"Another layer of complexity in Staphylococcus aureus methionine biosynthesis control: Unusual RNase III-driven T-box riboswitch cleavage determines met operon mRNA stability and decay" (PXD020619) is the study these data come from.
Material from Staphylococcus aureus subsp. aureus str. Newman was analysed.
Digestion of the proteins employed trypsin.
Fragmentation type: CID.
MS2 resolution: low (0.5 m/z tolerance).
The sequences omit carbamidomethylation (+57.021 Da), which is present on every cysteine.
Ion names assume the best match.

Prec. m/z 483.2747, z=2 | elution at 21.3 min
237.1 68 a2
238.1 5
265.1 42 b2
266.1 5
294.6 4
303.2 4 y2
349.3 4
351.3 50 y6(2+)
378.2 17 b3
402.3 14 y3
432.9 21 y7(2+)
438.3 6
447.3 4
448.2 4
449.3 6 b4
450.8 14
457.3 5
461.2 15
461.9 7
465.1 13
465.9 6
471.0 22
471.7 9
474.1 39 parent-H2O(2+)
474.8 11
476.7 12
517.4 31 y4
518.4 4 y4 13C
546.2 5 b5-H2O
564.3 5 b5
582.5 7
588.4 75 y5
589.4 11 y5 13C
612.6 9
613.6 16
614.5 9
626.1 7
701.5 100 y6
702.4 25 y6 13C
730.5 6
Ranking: {"TYLADVKR": 0.99}
Modifications: none | Source protein: Riboflavin synthase (ribB, A0A0H3KH68) | Protein's organism: Staphylococcus aureus